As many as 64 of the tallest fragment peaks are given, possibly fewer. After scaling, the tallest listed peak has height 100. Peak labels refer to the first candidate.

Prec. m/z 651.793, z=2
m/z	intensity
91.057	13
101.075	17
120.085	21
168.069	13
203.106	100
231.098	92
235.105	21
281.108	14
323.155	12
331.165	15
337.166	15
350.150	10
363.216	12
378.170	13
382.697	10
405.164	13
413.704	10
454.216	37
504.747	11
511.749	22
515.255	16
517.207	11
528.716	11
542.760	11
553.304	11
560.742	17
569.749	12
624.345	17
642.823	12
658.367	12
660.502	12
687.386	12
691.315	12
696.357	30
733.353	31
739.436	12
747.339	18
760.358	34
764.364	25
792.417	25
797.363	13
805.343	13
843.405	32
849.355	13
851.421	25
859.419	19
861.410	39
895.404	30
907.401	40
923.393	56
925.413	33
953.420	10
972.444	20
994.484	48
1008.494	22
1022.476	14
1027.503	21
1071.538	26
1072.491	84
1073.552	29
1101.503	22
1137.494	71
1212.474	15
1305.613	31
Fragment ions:
- 203.106: a2+
- 231.098: b2+
- 281.108: y2+
- 378.170: b3+
- 454.216: y7-H2O++
- 511.749: b8++
- 560.742: b9-NH3++
- 797.363: y6+
- 907.401: y7-H2O+
- 923.393: b7+
- 925.413: y7+
- 994.484: a8+
- 1008.494: y8-CH4SO+
- 1022.476: b8+
- 1072.491: y8+
- 1137.494: b9+
ID: TEFQM[+15.9949]RNVDF
Est. probability: 99%
Modifications: oxidation on M5
Intensity explained: 44%
Bond coverage: 6 of 9
Protein: ATPase family AAA domain-containing protein 5 (ATAD5, Q96QE3)
Protein positions: 1497-1506
Species: Homo sapiens
Order not shown by the fragments: T1-E2, M5-N7

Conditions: Species of origin: Homo sapiens. Protease digestion: not performed. Source instrument: TripleTOF 5600.